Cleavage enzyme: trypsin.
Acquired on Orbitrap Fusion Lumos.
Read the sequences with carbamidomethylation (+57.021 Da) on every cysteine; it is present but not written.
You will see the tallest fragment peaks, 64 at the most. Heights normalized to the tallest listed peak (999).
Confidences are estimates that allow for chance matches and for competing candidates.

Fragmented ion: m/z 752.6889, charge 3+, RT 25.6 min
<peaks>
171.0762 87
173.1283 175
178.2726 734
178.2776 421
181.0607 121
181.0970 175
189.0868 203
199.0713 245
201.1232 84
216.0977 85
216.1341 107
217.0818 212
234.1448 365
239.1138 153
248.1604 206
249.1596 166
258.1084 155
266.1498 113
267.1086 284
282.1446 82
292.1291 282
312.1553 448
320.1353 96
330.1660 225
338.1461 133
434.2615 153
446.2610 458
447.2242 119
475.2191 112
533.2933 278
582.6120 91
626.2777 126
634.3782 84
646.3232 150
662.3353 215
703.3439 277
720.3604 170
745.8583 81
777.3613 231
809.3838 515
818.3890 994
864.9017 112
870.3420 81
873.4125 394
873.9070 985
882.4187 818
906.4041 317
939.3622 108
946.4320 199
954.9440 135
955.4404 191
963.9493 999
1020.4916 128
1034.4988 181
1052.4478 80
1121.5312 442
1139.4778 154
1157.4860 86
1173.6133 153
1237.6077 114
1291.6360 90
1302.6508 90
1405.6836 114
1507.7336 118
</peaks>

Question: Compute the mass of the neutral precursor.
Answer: In daltons, 2255.045, from (m/z − 1.00728) × 3.

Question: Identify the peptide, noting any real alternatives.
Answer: ESLYQETNK[Acetyl]SKEDESPTTK
Confidence in the match: 0.90

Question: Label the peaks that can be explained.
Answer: y(2) +TK = 248.1604; y(4) +PT = 446.2610; y(5) +S = 533.2933; y(6) +E = 662.3353; y(7) +D = 777.3613; y(8) +E = 906.4041; y(9) +K = 1034.4988; y(10) +S = 1121.5312; y(11) +K[Acetyl] = 1291.6360; y(11)++ = 646.3232; y(12) +N = 1405.6836; y(12)++ = 703.3439; y(14)++ +ET = 818.3890; y(15)++ +Q = 882.4187; y(16)++ +Y = 963.9493; y(17)++ +L = 1020.4916; b(2) +ES = 217.0818; b(3) +L = 330.1660; y(14)-H2O++ = 809.3838; y(15)-H2O++ = 873.4125; y(15)-NH3++ = 873.9070; y(16)-H2O++ = 954.9440; y(16)-NH3++ = 955.4404; b(2)-H2O = 199.0713; b(3)-H2O = 312.1553; b(4)-H2O = 475.2191; a(2) = 189.0868; internal SL-CO = 173.1283; internal SL = 201.1232; internal TN = 216.0977; internal SK = 216.1341; internal QE = 258.1084; internal YQ = 292.1291

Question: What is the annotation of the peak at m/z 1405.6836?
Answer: mz=1405.6836; ion=y(12); description=the last 12 residues (NKSKEDESPTTK), charge 1+

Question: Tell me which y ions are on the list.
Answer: y2, y4, y5, y6, y7, y8, y9, y10, y11, y12, y14, y15, y16 and y17.

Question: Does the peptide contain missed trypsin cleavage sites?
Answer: n = 1; after K11.